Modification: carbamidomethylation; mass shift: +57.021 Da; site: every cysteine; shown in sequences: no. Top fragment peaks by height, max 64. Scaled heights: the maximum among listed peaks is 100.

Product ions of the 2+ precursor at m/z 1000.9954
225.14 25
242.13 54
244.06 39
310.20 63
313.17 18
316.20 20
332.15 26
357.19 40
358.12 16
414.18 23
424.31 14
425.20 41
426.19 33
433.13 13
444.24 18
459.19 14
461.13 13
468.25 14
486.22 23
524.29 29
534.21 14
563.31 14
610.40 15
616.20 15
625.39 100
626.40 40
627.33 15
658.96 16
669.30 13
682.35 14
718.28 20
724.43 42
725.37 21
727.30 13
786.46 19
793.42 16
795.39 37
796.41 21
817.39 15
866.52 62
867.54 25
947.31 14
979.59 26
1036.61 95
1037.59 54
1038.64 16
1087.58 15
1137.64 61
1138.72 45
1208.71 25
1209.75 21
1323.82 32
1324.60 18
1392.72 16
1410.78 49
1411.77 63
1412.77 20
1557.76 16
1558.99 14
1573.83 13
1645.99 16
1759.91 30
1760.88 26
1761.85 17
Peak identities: y(2) at 310.20 | y(3) at 425.20 | y(4) at 524.29 | y(5) at 625.39 | y(6) at 724.43 | y(7) at 795.39 | y(8) at 866.52 | y(9) at 979.59 | y(10) at 1036.61 | y(11) at 1137.64 | y(12) at 1208.71 | y(13) at 1323.82 | y(14) at 1410.78 | y(15) at 1557.76 | y(17) at 1759.91 | b(2) at 242.13 | b(3) at 357.19 | b(4) at 444.24 | b(7) at 793.42 | y(14)-18 at 1392.72 | b(2)-17 at 225.14 | a(5) at 563.31 | y(5)+i at 626.40 | y(6)+i at 725.37 | y(7)+i at 796.41 | y(8)+i at 867.54 | y(10)+i at 1037.59 | y(11)+i at 1138.72 | y(12)+i at 1209.75 | y(17)+i at 1760.88
Top hit: IQDSFSDATGLAAVTVDYK
Confidence in the match: 99%
Mods: none; Calculated monoisotopic mass: 1999.9739 Da; Mass error: +1.2 ppm; Intensity explained: 64%; Neutral mass: 1999.976 Da

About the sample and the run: An anaerobic enrichment culture dominated by Acetobacterium wieringae (with a minor Comamonas sp.) was grown on H2/bicarbonate with or without isoprene to find proteins involved in isoprene reduction to methylbutene. Label-free comparative metaproteomics of replicate cultures from both conditions was combined with metagenome-assembled genomes. Recorded for this sample: organism: enrichment culture (Acetobacterium wieringae and Comamonas sp.); material: cells; medium: H2/bicarbonate minimal medium; treatment: isoprene; time: 10 days. Enzymatic digestion was performed using trypsin. Acquired on Orbitrap Fusion Lumos with HCD. Low-resolution MS/MS; allow 0.5 m/z on fragment masses.